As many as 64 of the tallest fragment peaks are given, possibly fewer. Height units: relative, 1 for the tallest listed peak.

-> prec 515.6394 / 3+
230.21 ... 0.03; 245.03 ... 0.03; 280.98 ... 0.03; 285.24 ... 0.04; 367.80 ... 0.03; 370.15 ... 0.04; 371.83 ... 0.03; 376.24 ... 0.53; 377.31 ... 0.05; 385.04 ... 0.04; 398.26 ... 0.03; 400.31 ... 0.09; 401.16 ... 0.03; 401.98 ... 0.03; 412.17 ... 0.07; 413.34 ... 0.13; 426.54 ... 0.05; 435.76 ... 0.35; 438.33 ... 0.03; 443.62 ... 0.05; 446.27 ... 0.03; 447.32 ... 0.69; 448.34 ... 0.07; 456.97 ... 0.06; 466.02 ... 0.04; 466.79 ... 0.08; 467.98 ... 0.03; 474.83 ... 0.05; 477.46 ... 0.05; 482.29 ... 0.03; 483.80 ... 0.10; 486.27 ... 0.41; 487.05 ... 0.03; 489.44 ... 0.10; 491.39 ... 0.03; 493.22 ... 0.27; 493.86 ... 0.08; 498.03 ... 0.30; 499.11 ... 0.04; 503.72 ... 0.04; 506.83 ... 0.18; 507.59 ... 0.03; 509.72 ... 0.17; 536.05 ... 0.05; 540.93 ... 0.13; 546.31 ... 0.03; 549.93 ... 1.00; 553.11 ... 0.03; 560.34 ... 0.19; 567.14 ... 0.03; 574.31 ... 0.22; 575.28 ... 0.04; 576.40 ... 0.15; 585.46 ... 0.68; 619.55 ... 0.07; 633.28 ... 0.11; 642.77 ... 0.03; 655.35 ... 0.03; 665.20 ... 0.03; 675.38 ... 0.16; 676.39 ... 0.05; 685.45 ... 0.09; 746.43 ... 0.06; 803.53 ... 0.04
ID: SEK(tmt)PAGADLAK(tmt) (99%)
Elemental formula: C62[13C]8H119N15[15N]2O21 | Error: -0.8 ppm | Explained intensity: 69% | Bond coverage: 7 of 10 | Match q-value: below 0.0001 | From protein: Elongin-A (ELOA, Q14241) | Species: Homo sapiens | Observed mass: 1543.896 Da
Labelled peaks:
230.21 ... 0.03 unknown; 245.03 ... 0.03 unknown; 280.98 ... 0.03 unknown; 285.24 ... 0.04 unknown; 367.80 ... 0.03 unknown; 370.15 ... 0.04 unknown; 371.83 ... 0.03 unknown; 376.24 ... 0.53 y1; 377.31 ... 0.05 y1 iso1; 385.04 ... 0.04 unknown; 398.26 ... 0.03 unknown; 400.31 ... 0.09 b6++; 401.16 ... 0.03 unknown; 401.98 ... 0.03 unknown; 412.17 ... 0.07 unknown; 413.34 ... 0.13 unknown; 426.54 ... 0.05 unknown; 435.76 ... 0.35 b7++; 438.33 ... 0.03 unknown; 443.62 ... 0.05 unknown; 446.27 ... 0.03 unknown; 447.32 ... 0.69 y2; 448.34 ... 0.07 y2 iso1; 456.97 ... 0.06 unknown; 466.02 ... 0.04 unknown; 466.79 ... 0.08 unknown; 467.98 ... 0.03 unknown; 474.83 ... 0.05 unknown; 477.46 ... 0.05 unknown; 482.29 ... 0.03 unknown; 483.80 ... 0.10 unknown; 486.27 ... 0.41 y8++; 487.05 ... 0.03 unknown; 489.44 ... 0.10 unknown; 491.39 ... 0.03 unknown; 493.22 ... 0.27 b8++; 493.86 ... 0.08 unknown; 498.03 ... 0.30 unknown; 499.11 ... 0.04 unknown; 503.72 ... 0.04 unknown; 506.83 ... 0.18 unknown; 507.59 ... 0.03 unknown; 509.72 ... 0.17 p-H2O+++; 536.05 ... 0.05 unknown; 540.93 ... 0.13 b9-H2O++; 546.31 ... 0.03 a3; 549.93 ... 1.00 b9++; 553.11 ... 0.03 unknown; 560.34 ... 0.19 y3; 567.14 ... 0.03 unknown; 574.31 ... 0.22 b3; 575.28 ... 0.04 b3 iso1; 576.40 ... 0.15 b10-H2O++; 585.46 ... 0.68 b10++; 619.55 ... 0.07 unknown; 633.28 ... 0.11 unknown; 642.77 ... 0.03 unknown; 655.35 ... 0.03 unknown; 665.20 ... 0.03 unknown; 675.38 ... 0.16 y4; 676.39 ... 0.05 y4 iso1; 685.45 ... 0.09 unknown; 746.43 ... 0.06 y5; 803.53 ... 0.04 y6

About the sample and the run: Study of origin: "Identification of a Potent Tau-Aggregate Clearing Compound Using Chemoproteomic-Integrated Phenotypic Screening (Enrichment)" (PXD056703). Taxon: Homo sapiens. Proteins were proteolysed with trypsin. Instrument and fragmentation method: Orbitrap Fusion Lumos, CID. Low-resolution MS/MS; allow 0.5 m/z on fragment masses.